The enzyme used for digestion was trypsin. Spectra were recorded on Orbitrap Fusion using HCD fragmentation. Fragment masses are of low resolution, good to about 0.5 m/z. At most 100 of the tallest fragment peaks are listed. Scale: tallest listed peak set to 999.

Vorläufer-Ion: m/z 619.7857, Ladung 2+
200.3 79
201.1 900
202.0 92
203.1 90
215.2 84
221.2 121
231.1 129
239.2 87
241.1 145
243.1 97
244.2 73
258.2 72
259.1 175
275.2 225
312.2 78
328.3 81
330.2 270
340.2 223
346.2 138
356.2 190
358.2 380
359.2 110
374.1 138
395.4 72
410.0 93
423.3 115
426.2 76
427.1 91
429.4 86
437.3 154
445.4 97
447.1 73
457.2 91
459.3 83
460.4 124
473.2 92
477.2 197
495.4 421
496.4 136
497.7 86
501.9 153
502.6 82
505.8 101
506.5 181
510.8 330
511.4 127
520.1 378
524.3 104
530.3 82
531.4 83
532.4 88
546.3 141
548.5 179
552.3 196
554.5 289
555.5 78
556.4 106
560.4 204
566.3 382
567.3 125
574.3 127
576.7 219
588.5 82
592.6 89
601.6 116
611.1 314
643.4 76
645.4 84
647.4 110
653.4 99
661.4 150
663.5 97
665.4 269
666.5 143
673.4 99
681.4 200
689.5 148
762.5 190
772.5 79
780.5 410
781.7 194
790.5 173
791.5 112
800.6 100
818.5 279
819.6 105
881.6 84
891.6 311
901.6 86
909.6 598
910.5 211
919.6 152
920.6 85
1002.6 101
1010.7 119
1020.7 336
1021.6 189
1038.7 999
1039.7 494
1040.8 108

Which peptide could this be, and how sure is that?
{"SLEEDVAHHTT": 0.99}

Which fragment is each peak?
201.1 [b2+] | 221.2 [y2+] | 312.2 [b3-H2O+] | 330.2 [b3+] | 358.2 [y3+] | 359.2 [y3+ isotope] | 459.3 [b4+] | 495.4 [y4+] | 496.4 [y4+ isotope] | 520.1 [y9++] | 566.3 [y5+] | 567.3 [y5+ isotope] | 574.3 [b5+] | 611.1 [p-H2O++] | 665.4 [y6+] | 666.5 [y6+ isotope] | 673.4 [b6+] | 780.5 [y7+] | 781.7 [y7+ isotope] | 881.6 [b8+] | 909.6 [y8+] | 910.5 [y8+ isotope] | 1038.7 [y9+] | 1039.7 [y9+ isotope]

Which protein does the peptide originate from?
Annexin D1 (ANN1, Q9SYT0), residues 132 to 142.

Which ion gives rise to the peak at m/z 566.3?
That's y5+ at m/z 566.3, in other words the last 5 residues (AHHTT), charge 1+.

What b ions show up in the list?
b2, b3, b4, b5, b6 and b8.